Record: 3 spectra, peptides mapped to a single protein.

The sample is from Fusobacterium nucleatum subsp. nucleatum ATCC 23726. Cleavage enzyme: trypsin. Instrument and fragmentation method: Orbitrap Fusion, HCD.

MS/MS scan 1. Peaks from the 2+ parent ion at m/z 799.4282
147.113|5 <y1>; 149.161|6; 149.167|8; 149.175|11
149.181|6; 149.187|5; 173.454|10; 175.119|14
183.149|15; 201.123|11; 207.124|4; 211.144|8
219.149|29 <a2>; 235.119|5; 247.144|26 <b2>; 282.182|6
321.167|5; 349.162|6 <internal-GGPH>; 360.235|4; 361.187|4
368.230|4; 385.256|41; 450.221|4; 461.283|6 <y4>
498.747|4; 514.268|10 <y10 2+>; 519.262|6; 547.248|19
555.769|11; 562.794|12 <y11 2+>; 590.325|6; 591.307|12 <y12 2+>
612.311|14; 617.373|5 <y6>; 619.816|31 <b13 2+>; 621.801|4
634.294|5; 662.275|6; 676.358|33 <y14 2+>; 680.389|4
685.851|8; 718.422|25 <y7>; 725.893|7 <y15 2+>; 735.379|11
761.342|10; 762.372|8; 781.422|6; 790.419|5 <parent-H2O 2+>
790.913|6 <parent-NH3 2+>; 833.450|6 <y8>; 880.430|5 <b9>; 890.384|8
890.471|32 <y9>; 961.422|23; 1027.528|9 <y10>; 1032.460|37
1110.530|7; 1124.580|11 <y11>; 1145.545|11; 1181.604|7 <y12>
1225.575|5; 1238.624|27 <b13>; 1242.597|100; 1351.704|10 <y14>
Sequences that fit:
1) FVIGGPHGDTGVTGRK, probability 0.99

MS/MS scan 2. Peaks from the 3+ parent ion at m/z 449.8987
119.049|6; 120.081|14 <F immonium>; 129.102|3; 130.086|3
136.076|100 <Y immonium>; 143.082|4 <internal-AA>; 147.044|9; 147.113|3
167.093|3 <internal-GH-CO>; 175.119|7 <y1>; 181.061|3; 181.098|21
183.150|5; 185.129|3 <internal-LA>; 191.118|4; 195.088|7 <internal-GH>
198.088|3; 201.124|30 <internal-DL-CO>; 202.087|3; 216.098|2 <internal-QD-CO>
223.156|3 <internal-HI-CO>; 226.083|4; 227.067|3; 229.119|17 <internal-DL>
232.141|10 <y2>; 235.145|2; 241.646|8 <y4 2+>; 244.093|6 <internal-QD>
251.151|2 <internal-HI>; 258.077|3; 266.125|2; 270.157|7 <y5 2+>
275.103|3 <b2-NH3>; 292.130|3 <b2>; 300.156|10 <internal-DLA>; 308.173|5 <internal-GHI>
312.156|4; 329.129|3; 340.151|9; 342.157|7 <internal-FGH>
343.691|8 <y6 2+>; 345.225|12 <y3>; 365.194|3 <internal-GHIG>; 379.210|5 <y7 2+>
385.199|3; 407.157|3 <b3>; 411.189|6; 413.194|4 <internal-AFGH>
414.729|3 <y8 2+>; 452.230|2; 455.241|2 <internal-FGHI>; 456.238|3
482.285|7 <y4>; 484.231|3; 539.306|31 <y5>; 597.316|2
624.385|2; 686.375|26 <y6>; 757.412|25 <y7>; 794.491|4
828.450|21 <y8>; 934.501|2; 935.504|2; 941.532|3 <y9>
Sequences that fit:
1) YQDLAAFGHIGR, probability 0.99

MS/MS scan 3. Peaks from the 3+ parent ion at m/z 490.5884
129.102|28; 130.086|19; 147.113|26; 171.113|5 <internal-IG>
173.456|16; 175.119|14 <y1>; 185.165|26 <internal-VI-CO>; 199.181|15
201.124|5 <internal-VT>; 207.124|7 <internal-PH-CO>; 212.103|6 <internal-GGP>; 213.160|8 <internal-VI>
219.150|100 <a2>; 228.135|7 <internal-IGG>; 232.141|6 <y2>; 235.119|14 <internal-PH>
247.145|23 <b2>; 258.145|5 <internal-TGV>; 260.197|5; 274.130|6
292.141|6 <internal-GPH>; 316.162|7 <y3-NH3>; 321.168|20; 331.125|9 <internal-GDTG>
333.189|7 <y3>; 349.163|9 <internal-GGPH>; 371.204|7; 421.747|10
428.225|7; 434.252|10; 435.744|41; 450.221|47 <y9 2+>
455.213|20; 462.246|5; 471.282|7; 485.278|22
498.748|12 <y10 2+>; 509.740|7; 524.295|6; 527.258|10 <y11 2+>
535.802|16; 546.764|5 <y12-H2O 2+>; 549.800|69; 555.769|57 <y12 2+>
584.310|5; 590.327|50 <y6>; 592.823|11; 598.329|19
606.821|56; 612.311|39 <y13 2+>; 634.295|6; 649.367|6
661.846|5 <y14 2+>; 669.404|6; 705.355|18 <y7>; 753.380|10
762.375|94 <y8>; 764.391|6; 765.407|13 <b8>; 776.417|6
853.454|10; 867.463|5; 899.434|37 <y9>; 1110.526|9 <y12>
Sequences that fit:
1) FVIGGPHGDTGVTGR, probability 0.99

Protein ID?
S-adenosylmethionine synthase (metK, Q8RGE5).

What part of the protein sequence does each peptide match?
FVIGGPHGDTGVTGR (227-241), FVIGGPHGDTGVTGRK (227-242), YQDLAAFGHIGR (350-361).

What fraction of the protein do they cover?
Coverage: 28 of 383 residues, 7%.